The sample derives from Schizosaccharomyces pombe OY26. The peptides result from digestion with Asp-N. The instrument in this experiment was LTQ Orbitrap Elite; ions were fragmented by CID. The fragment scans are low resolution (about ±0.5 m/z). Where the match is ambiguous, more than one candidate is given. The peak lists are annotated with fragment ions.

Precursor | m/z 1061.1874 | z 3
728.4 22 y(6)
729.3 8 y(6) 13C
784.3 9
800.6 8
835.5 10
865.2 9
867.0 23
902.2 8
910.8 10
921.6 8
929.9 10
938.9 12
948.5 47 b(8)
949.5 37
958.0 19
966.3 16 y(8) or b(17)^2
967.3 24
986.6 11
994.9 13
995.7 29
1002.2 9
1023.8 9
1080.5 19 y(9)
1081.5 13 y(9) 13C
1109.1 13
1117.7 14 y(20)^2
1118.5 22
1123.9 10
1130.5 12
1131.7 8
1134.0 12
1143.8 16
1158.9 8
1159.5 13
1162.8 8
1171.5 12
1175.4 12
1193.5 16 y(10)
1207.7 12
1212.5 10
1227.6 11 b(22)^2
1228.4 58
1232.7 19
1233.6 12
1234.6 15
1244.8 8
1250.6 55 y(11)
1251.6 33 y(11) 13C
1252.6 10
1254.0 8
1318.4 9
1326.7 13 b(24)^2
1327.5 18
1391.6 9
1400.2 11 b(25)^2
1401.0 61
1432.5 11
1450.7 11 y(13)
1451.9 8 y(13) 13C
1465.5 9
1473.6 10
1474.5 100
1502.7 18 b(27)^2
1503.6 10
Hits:
1) DVRGFPYIPDEDTIISLGLNTHPTFFGC[Carbamidomethyl], 0.90
Modifications: carbamidomethylation on C28 | Elemental formula: C145H213N35O44S | Precursor error: +5.6 ppm | Bonds covered: 9 of 27 | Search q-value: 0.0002 | Protein match: Probable lysophospholipase 3 (plb3, O13857) | Species: Schizosaccharomyces pombe